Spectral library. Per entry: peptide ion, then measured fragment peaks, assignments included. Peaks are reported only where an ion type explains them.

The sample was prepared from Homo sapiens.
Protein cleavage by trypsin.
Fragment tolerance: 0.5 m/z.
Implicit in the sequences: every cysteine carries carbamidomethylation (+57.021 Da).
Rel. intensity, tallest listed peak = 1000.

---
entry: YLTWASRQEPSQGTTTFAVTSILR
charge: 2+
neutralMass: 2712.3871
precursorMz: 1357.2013
mz: [1836.8,1835.8,1708.7,1707.7,1706.7,1605.6,1579.7,1578.7,1561.7,1447.7,1348.5,1267.7,1266.7,1136.6,1135.6,1118.5,1107.7,1040.3,1007.7,1006.5,906.5,879.5,878.5,759.4,688.4,617.3,589.4,572.3,488.3,401.3,378.1,288.2,277.2,271.2,249.2,175.2]
rel_int: [77,83,74,72,34,33,399,488,55,53,1000,46,65,180,431,45,91,35,55,55,50,46,106,47,41,33,66,41,48,42,48,76,51,63,37,304]
ann: ["y17 isotope","y17","y16 isotope","y16","b15","b14","y15 isotope","y15","y15-17","b12","prec-18(2+)","y12 isotope","y12","b9 isotope","b9","b9-17","a9","y19(2+)","y9","b8","y8","b7 isotope","b7","y7","y6","b5-18","y5","y5-17","y4","y3","b3","y2","b2","y2-17","a2","y1"]
Confidence in the match: 99%